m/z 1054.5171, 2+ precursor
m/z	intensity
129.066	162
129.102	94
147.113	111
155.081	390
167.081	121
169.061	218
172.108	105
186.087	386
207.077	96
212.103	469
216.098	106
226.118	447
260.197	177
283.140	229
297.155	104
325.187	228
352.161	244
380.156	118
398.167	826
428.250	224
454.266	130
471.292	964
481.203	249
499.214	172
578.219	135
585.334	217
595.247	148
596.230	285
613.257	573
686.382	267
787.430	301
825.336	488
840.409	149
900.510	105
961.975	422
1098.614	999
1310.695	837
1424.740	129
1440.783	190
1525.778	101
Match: GQPGAGDTNPDPTLTTNPNLK 0.99
Mods: none; Molecular formula: C88H142N26O34; Calculated mass: 2107.0182 Da; Precursor mass error: +0.7 ppm; Intensity explained: 74%; Cleavages seen: 13 of 20; Stretches of unproven order: G1-Q2, G4-D7, P10-D11, P12-T13, P18-N19
Matched peaks: 1098.614 [y10]; 471.292 [y4]; 1310.695 [y12]; 398.167 [internal-PGAGD]; 212.103 [internal-NP]; 226.118 [internal-QP]; 961.975 [y19²⁺]; 155.081 [internal-PG]; 186.087 [b2]; 787.430 [y7]; 686.382 [y6]; 283.140 [b3]; 325.187 [internal-PNL]; 169.061 [b2-NH3]; 585.334 [y5]; 260.197 [y2]; 499.214 [internal-PGAGDT]; 129.066 [internal-GA]; 840.409 [y16-H2O²⁺]; 454.266 [y4-NH3]; 1424.740 [y13]; 147.113 [y1]; 216.098 [internal-TN]; 900.510 [y8]; 1525.778 [y14]; 129.102 [y1-H2O]

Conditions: The sample under study is from Synechococcus elongatus PCC 7942 = FACHB-805. Conditions of this sample: strain: PCC 7942; material: isolated thylakoid membranes; genotype: wild type; medium: BG11; treatment: growth light (40 µmol photons m-2 s-1); time: 14 days. The proteins had been digested by trypsin. For these measurements the instrument was Q Exactive.